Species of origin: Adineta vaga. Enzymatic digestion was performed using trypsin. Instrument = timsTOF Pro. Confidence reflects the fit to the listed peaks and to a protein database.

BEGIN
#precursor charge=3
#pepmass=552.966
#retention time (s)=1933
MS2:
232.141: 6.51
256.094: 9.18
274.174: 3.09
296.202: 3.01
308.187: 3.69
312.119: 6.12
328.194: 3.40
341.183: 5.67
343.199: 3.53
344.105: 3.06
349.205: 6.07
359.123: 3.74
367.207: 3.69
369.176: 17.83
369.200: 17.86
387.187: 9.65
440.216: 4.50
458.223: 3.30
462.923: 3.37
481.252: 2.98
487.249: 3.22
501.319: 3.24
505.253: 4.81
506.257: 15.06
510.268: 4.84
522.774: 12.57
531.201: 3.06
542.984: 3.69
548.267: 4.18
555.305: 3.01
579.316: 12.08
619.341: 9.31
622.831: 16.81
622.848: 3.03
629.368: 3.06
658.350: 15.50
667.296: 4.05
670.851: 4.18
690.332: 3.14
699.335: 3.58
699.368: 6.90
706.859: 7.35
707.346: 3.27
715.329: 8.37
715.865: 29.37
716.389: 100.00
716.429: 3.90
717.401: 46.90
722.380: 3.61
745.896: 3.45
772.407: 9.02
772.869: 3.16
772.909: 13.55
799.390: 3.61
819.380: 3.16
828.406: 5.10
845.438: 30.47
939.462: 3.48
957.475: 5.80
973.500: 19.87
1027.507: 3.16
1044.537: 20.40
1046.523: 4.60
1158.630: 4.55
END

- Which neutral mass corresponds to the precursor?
  1655.876 Da, found by subtracting 1.00728 from the m/z and multiplying the difference by 3.

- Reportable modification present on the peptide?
  No, none.

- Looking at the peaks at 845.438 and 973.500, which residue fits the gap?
  The peaks are 128.062 apart, matching glutamine (Q) with residue mass 128.059.

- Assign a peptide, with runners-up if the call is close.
  * ILDASIAQEPIHHGR, 99%

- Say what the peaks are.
  232.141,y2
343.199,internal ASIA
369.200,y3
387.187,internal LDAS
487.249,y8++
506.257,y4
522.774,y9++
579.316,y10++
619.341,y5
622.831,y11++
658.350,y12++
699.368,y6-NH3
706.859,y13-H2O++
707.346,y13-NH3++
715.865,y13++
716.389,y6
772.407,y14++
772.909,y14++ 13C
828.406,y7-NH3
845.438,y7
973.500,y8
1027.507,y9-NH3
1044.537,y9

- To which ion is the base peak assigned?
  Ion y6 is the peak at m/z 716.389: the last 6 residues (PIHHGR), charge 1+.